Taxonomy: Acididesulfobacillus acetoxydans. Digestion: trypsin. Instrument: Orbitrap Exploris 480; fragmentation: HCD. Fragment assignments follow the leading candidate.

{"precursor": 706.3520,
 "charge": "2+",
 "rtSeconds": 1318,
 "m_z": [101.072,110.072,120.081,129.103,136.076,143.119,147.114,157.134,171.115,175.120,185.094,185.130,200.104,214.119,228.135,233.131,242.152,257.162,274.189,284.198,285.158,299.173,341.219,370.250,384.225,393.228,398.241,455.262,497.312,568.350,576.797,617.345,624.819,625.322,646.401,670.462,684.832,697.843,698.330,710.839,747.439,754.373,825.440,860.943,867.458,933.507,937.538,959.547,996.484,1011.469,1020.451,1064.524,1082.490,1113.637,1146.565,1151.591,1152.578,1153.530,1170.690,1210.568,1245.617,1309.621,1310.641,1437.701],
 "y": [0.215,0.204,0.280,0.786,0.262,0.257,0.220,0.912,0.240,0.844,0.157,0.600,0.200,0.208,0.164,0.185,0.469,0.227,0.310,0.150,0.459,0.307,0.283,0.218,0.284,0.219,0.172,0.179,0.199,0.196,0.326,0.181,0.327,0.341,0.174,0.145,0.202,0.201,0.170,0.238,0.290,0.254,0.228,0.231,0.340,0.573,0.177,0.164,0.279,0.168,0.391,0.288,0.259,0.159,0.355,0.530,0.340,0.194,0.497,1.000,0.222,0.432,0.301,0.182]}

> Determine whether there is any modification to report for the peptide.
None to report.

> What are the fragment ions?
y1 (175.120); y7 (747.439); y9 (933.507); y11 (1151.591); y12++ (624.819); y3-NH3 (370.250); a2 (233.131); precursor-NH3++ (697.843); Y immonium (136.076); y12++ isotope (625.322)

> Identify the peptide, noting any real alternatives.
YPSMGETSATVLR
Assignment confidence: very strong
Apparently also in the isolation window: LAGGVAVIQVGAATETEM[Oxidation]KEK, charge 3, m/z 706.71; its peaks: y1 (147.114); b2 (185.130); b3 (242.152); b4 (299.173); b5 (398.241); b7 (568.350); y8 (1011.469); y11 (1210.568); y13 (1437.701)